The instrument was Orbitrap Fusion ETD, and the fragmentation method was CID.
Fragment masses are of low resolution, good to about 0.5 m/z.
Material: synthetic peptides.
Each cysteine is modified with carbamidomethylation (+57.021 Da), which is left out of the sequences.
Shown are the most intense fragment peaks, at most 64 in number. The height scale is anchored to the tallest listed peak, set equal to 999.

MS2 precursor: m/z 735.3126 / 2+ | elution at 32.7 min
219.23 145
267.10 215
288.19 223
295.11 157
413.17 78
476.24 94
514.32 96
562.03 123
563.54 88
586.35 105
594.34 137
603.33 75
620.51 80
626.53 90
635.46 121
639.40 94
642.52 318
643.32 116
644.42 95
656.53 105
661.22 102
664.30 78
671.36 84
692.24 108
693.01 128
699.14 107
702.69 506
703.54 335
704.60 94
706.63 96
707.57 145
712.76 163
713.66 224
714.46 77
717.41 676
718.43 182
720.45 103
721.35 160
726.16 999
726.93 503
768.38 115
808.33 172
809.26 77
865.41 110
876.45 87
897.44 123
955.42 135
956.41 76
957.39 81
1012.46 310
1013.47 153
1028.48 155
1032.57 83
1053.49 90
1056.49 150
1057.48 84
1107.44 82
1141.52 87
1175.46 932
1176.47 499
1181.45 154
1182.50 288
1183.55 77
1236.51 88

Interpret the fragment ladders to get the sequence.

A precursor at m/z 735.3126 with charge 2+ means a neutral mass of 1468.611 Da.

y series, C-terminal end first, starting from the mass of water plus a proton (19.018):
y? 476.24: +457.22 = a gap, left open
y? 639.40: +163.16 = Y
y? 768.38: +128.98 = E
y? 897.44: +129.06 = E
y? 1012.46: +115.02 = D
y? 1175.46: +163.00 = Y
Last y ion to MH+: 294.16 = a gap that fits F + F, or F + M(+15.99), or M + Y, or M(+15.99) + M(+15.99) (order open)

Series: b; read from: N-terminus; start: a proton (1.007):
b2 295.11: +294.10 = a gap that fits F + F, or F + M(+15.99), or M + Y, or M(+15.99) + M(+15.99) (order open)
b? 1107.44: +812.33 = a gap, left open
b? 1236.51: +129.07 = E
What remains between the final b ion and the whole peptide (MH+, less water)? 215.10 = a gap that fits K/Q + S, or N + T (order open)

The complement of y 476.24 lies 113.05 from b 1107.44: L/I

So far the sequence reads <gap 294.10>YDEEYLE<gap 215.10>, with masses in place of the unread parts. Each L may be isoleucine.

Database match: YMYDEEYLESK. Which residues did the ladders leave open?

The gap of 294.10 is YM, calculated 294.104.
The gap of 215.10 is SK, calculated 215.127.
The peptide's calculated mass is 1468.607 Da.

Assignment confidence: secure
Peak assignments:
- parent-H2O 2+, 726.16
- y9, 1175.46
- y9 isotope, 1176.47
- y8, 1012.46
- a2, 267.10
- b2, 295.11
- y8 isotope, 1013.47
- y7, 897.44
- y6, 768.38
- y4, 476.24
- y5, 639.40
- b9, 1236.51
- b8, 1107.44